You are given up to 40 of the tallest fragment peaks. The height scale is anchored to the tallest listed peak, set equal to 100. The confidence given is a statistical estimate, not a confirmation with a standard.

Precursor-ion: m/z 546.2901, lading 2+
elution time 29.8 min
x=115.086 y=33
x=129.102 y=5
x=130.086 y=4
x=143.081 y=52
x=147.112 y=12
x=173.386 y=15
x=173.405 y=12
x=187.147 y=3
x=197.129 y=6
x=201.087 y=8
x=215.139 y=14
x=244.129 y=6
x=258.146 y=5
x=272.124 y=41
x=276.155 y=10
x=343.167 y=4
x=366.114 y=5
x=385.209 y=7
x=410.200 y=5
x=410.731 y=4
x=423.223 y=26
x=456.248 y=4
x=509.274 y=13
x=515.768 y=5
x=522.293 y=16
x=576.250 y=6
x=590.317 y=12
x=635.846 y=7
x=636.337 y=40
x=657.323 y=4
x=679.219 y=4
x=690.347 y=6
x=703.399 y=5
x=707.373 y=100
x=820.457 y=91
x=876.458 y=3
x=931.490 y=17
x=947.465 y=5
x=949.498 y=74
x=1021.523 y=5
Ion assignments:
* 147.112 = y1 +K
* 276.155 = y2 +Q[Deamidated]
* 423.223 = y3 +F
* 522.293 = y4 +V
* 636.337 = y5 +N
* 707.373 = y6 +A
* 820.457 = y7 +L
* 410.731 = y7++
* 949.498 = y8 +Q[Deamidated]
* 143.081 = b2 +AA
* 272.124 = b3 +Q[Deamidated]
* 385.209 = b4 +L
* 456.248 = b5 +A
* 129.102 = y1-H2O
* 130.086 = y1-NH3
* 258.146 = y2-H2O
* 690.347 = y6-NH3
* 115.086 = a2
* 244.129 = a3
* 201.087 = internal AQ[Deamidated]
Potential peptides:
#1 AAQ[Deamidated]LANVFQ[Deamidated]K	99%
PTMs: deamidation on Q3 and deamidation on Q9
Chemical formula: C49H78N12O16
Calculated mass: 1090.5659 Da
Precursor error: -0.2 ppm
Backbone bonds with an ion: 8 of 9
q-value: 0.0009
From protein: Membrane transport protein mmpL8 (mmpL8, A0A0D8FY34)
Position in protein: 58-67
Species: Ferrimicrobium acidiphilum
Precursor neutral mass: 1090.566 Da
Residues the ladder does not order: none

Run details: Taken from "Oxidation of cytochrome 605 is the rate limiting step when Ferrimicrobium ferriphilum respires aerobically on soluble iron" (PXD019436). The sample originates from Ferrimicrobium acidiphilum DSM 19497. Sample details: run type: fraction series; strain: DSM 19497; material: cells; fraction: basic reverse phase fraction 08. Enzymatic digestion was performed using trypsin. Fragment spectra were generated by HCD and measured on Orbitrap Fusion.